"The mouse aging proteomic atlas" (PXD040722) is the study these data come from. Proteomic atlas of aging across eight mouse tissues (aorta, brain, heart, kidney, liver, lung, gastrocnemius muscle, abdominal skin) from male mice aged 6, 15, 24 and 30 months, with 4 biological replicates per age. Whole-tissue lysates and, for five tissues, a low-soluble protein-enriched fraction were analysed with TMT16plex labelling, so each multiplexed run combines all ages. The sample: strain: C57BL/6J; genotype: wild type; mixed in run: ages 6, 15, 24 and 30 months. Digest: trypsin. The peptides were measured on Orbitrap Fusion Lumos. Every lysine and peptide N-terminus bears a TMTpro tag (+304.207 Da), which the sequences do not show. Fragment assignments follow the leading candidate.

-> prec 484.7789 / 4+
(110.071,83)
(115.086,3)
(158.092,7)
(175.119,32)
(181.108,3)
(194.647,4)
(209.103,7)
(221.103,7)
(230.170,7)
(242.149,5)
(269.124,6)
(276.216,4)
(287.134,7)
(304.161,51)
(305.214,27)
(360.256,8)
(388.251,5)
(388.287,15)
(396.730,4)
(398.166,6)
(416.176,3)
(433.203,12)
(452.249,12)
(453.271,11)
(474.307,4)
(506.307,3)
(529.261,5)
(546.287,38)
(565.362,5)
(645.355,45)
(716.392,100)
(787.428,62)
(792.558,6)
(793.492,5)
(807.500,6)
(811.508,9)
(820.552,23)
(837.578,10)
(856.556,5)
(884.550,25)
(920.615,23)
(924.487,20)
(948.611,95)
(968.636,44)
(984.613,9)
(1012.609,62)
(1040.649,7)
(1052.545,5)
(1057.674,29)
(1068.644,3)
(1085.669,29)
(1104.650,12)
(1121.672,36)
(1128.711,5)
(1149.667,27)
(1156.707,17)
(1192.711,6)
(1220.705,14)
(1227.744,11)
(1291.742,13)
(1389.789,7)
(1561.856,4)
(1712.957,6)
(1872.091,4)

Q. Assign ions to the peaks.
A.
- 110.071: imm(H)
- 158.092: y1-NH3
- 175.119: y1
- 181.108: internal HA-CO
- 209.103: internal HA
- 242.149: internal AAV
- 287.134: y2-NH3
- 304.161: y2
- 305.214: whole tag
- 416.176: y3-NH3
- 433.203: y3
- 452.249: b1
- 529.261: y4-NH3
- 546.287: y4
- 645.355: y5
- 716.392: y6
- 787.428: y7
- 820.552: b2-CH4SO
- 856.556: a2
- 884.550: b2
- 924.487: y8
- 948.611: b3-CH4SO
- 984.613: a3
- 1012.609: b3
- 1052.545: y9
- 1085.669: b4-CH4SO
- 1121.672: a4
- 1149.667: b4
- 1156.707: b5-CH4SO
- 1192.711: a5
- 1220.705: b5
- 1227.744: b6-CH4SO
- 1291.742: b6

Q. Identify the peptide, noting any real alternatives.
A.
- M[+15.9949]KQHAAVLEER	0.99

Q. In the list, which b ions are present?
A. b1, b2, b3, b4, b5 and b6.